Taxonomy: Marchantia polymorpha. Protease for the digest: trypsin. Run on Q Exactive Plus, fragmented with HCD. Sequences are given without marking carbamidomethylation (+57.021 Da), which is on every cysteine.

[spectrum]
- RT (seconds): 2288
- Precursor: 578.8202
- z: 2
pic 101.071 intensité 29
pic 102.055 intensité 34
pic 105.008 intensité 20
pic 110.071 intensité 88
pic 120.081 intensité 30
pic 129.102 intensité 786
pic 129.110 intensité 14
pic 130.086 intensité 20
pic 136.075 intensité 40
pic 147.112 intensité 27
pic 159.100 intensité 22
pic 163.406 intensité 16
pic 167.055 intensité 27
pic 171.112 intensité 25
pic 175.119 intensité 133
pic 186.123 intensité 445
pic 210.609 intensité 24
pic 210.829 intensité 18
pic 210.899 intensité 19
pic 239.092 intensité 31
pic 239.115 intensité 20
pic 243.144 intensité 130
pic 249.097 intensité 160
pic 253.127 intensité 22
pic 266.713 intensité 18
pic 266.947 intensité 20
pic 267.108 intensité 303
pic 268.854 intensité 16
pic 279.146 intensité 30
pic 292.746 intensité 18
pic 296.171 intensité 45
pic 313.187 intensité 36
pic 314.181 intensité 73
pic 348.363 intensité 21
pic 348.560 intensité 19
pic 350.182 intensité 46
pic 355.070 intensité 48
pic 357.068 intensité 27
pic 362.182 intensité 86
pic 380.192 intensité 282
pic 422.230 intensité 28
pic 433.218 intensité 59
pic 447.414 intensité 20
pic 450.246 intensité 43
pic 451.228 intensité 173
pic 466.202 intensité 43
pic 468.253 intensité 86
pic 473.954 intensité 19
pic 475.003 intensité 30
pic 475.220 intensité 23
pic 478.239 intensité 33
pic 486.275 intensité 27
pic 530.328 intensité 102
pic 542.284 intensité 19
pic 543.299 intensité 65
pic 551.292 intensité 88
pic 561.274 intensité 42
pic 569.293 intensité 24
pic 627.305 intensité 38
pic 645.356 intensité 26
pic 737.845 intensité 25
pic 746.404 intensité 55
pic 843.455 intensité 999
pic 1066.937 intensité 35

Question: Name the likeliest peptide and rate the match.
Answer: AGGKPTDILER (99%)

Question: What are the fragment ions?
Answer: {"y1 +R": 175.119, "y4 +ILE": 530.328, "y5 +D": 645.356, "y6 +T": 746.404, "y7 +P": 843.455, "y7^2": 422.230, "y8^2 +K": 486.275, "y10^2 +GG": 543.299, "b4": 314.181, "b7 +PTD": 627.305, "b4-H2O": 296.171, "b8-NH3^2": 362.182, "a2": 101.071, "internal GGK": 243.144, "immonium E": 102.055}

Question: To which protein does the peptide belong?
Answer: ubiquitinyl hydrolase 1 (AXG93_2334s1170, A0A176W5H6), residues 725 to 735; it is shared, with other genes numbering 1.